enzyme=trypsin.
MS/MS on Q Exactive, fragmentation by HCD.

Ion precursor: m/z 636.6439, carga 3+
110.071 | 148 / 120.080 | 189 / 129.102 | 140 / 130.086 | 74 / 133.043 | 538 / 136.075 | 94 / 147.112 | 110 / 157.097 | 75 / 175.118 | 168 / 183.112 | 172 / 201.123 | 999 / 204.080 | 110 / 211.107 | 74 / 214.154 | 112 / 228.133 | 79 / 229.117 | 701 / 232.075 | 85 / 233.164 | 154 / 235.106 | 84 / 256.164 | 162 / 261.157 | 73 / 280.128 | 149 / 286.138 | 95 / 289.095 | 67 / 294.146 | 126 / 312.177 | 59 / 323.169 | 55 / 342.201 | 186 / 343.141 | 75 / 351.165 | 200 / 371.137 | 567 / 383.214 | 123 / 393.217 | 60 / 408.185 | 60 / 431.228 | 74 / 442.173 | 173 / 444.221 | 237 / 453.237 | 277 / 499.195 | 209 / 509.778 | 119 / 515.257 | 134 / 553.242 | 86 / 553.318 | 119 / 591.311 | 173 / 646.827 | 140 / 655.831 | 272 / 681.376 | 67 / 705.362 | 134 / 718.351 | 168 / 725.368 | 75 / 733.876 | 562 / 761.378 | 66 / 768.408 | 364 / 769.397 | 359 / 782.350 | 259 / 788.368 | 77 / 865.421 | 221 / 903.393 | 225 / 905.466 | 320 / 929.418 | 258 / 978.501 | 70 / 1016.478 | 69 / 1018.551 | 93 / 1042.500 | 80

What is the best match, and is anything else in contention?
(pyro)-QVC(cam)AGVEYLHSQGIAHR
Match probability: 99%

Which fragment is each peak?
110.071 immonium H | 129.102 internal GV-CO | 133.043 immonium C(cam) | 136.075 immonium Y | 157.097 internal GV | 175.118 y1 | 183.112 a2 | 201.123 internal VE-CO | 204.080 internal C(cam)A-CO | 211.107 b2 | 228.133 internal AGV | 229.117 internal VE | 232.075 internal C(cam)A | 286.138 internal GVE | 289.095 internal C(cam)AG | 312.177 y2 | 343.141 a3 | 371.137 b3 | 383.214 y3 | 442.173 b4 | 453.237 y8 2+ | 499.195 b5 | 509.778 y9 2+ | 553.318 y5 | 591.311 y10 2+ | 646.827 y11-H2O 2+ | 655.831 y11 2+ | 681.376 y6 | 705.362 y12 2+ | 725.368 y13-NH3 2+ | 733.876 y13 2+ | 768.408 y7 | 769.397 y14 2+ | 905.466 y8 | 1018.551 y9

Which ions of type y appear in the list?
y1, y2, y3, y5, y6, y7, y8, y9, y10, y11, y12, y13 and y14.